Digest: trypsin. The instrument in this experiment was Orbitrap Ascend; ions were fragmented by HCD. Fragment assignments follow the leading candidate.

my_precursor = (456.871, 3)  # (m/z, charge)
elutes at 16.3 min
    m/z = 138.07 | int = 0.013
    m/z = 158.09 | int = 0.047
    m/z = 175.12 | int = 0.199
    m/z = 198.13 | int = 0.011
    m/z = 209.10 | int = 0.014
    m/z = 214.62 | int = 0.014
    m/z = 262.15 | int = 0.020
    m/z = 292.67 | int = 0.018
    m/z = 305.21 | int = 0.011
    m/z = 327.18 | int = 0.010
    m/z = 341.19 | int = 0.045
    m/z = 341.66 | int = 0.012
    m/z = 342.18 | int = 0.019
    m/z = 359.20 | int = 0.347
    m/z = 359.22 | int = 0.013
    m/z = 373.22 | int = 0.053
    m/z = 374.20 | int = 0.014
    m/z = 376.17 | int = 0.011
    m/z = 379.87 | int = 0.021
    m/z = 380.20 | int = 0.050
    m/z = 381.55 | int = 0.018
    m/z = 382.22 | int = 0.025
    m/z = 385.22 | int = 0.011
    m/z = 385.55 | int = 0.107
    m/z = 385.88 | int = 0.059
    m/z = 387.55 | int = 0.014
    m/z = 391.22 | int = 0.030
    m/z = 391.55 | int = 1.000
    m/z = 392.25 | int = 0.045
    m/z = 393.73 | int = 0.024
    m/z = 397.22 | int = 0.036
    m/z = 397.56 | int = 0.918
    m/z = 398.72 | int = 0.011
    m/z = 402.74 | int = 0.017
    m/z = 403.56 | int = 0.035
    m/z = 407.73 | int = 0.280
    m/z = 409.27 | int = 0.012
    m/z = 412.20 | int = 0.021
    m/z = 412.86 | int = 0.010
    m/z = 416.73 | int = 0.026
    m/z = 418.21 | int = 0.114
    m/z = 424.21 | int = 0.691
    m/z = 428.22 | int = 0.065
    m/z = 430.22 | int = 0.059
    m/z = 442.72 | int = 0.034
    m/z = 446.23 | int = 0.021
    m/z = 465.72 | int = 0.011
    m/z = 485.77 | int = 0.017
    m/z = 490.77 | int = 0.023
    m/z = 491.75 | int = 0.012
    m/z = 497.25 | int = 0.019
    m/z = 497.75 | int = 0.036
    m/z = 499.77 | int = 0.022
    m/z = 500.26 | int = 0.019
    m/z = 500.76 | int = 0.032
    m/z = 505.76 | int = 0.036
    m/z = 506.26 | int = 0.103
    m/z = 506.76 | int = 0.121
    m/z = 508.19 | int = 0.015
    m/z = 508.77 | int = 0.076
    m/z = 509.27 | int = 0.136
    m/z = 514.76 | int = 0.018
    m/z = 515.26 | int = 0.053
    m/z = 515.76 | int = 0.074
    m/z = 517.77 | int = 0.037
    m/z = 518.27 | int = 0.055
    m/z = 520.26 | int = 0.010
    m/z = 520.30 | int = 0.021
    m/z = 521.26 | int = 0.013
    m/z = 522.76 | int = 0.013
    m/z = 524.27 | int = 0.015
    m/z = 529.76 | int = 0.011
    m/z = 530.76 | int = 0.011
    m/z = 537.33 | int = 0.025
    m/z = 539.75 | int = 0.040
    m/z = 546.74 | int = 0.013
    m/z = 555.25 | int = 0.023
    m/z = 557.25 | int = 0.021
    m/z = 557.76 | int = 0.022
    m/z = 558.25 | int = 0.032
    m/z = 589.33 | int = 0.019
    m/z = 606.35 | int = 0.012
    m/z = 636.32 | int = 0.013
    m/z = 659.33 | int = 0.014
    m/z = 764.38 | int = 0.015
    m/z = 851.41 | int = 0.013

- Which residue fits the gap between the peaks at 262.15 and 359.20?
  For a gap of 97.05, the match is proline (P), with residue mass 97.05.

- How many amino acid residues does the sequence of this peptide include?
  8 residues long.

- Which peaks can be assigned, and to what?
  p-H3PO4+++ 424.21
y3 359.20
y1 175.12
y4-H3PO4 428.22
b4-H3PO4++ 373.22
y1-NH3 158.09
y3-H2O 341.19
b1 392.25
b2 520.30
y2 262.15
y3-NH3 342.18
b3-H3PO4 589.33
y5-H3PO4++ 292.67
y4-H2O 508.19
y4-H3PO4++ 214.62
y5++ 341.66
tag ion 305.21
y6-H3PO4++ 376.17

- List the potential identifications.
  [+304.2071]-SQS[+79.9663]RS[+79.9663]PSR - 98%

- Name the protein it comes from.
  NK-tumor recognition protein (NKTR, P30414), residues 1309 to 1316; number of other genes with the same peptide: 1.

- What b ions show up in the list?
  b1 and b2.

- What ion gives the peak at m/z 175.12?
  m/z 175.12 is assigned as y1, that is, the last residue (R), charge 1+.

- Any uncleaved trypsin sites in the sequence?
  1, on the C-terminal side of R4.